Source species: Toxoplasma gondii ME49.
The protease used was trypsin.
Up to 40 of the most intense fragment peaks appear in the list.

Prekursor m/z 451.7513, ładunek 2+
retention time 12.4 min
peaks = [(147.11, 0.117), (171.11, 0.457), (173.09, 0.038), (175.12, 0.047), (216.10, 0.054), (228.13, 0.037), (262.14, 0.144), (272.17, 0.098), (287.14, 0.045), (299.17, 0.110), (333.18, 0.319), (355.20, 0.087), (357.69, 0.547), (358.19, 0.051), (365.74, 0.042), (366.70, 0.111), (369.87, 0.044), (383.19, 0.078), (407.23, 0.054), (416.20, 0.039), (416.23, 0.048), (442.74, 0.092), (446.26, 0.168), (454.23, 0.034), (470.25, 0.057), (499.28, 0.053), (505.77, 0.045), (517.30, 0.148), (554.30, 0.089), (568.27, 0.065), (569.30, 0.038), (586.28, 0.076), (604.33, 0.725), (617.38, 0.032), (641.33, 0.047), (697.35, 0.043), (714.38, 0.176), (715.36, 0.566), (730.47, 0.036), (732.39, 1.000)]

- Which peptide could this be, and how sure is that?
  AVQSAIADK 99%

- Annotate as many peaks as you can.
  y1 147.11
y2 262.14
y3 333.18
y4 446.26
y5 517.30
y6 604.33
y7 732.39
y7(2+) 366.70
y8(2+) 416.23
b2 171.11
b3 299.17
y7-18 714.38
y7-17 715.36
y7-18(2+) 357.69
y7-17(2+) 358.19
y8-18(2+) 407.23
QS internal 216.10
VQ internal 228.13
QSA internal 287.14